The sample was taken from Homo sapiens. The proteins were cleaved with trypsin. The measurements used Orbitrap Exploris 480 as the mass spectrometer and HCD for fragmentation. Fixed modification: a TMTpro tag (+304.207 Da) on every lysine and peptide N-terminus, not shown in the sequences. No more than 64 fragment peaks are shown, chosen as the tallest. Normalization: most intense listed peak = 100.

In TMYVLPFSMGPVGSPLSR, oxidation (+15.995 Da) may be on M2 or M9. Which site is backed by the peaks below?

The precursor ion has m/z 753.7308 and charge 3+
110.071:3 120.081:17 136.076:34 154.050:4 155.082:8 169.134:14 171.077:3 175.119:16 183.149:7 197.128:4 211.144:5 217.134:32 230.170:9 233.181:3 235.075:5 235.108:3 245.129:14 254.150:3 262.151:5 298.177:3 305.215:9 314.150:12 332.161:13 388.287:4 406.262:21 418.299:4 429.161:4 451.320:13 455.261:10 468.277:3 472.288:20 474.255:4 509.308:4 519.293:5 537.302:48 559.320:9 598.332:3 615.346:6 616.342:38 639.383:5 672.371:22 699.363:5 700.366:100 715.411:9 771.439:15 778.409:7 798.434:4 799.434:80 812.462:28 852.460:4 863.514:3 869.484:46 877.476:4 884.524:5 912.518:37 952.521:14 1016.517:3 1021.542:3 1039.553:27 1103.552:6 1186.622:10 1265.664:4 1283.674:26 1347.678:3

M9 is the modified position, so the peptide reads TMYVLPFSM(ox)GPVGSPLSR. Evidence: b2 at 537.302, b3 at 700.366 and b4 at 799.434. Fits M9. Does not fit M2.

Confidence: 0.99
Labelled peaks: b3 700.366, b4 799.434, b2 537.302, y9 869.484, y6 616.342, b5 912.518, imm(Y) 136.076, int PF-CO 217.134, y8 812.462, y11-CH4SO 1039.553, y13-CH4SO 1283.674, a3 672.371, b1 406.262, y4 472.288, imm(F) 120.081, y1 175.119, a4 771.439, int PF 245.129, y10-CH4SO 952.521, int PV-CO 169.134, int PFS 332.161, int PFS-H2O 314.150, y4-NH3 455.261, y12-CH4SO 1186.622, cleaved tag 305.215, y5 559.320, y7 715.411, int GP 155.082, int LP-CO 183.149, y11 1103.552, int LP 211.144, y2 262.151, int SM(ox) 235.075, a5 884.524, b2-H2O 519.293, a2 509.308, int PV 197.128, y9-NH3 852.460, int FS 235.108, y10 1016.517, y13 1347.678, int GPV 254.150, int SPL 298.177, y6-H2O 598.332